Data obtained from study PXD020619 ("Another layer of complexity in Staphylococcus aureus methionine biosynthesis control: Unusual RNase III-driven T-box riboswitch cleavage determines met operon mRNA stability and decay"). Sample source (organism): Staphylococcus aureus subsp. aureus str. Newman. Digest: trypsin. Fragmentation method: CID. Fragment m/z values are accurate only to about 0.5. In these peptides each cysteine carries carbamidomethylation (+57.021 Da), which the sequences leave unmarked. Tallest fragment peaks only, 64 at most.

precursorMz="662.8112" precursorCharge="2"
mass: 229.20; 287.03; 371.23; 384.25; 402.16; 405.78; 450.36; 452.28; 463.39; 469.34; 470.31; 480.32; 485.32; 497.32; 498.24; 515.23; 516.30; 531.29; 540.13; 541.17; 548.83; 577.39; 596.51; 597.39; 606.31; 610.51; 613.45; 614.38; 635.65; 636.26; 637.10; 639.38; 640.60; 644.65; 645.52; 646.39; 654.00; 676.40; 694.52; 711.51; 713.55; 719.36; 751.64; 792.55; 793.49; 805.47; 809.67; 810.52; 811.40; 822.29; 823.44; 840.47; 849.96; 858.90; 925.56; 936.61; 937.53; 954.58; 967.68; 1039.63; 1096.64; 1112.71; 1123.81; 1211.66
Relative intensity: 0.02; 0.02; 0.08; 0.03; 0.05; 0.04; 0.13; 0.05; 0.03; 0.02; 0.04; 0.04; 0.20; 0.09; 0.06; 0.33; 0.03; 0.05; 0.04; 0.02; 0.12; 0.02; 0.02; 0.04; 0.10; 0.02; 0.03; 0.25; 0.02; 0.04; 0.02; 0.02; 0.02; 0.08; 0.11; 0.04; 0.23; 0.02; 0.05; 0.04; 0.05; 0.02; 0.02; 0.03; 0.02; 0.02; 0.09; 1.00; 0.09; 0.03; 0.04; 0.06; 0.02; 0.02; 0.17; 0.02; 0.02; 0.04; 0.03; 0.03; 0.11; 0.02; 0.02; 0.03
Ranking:
1. IDGNDPVENWR(+10.01) (prob. 99%)
Modified residues: a heavy SILAC label on R11; Chemical formula: C50[13C]6H83N13[15N]4O20; Calculated monoisotopic mass: 1323.6083 Da; Bond coverage: 9 of 10; Measured neutral mass: 1323.608 Da; Residues whose order the peaks leave open: W10-R11
Ions assigned: 810.52 y6; 515.23 b5; 614.38 y4; 654.00 p-H2O++; 485.32 y3; 925.56 y7; 548.83 y9++; 1096.64 y9; 606.31 y10++; 811.40 y6 13C; 497.32 b5-H2O; 371.23 y2; 840.47 b8; 713.55 y5; 694.52 b7-NH3; 711.51 b7; 405.78 y6++; 954.58 b9; 823.44 b8-NH3; 463.39 y7++; 1211.66 y10; 792.55 y6-H2O; 1039.63 y8; 516.30 b5 13C; 229.20 b2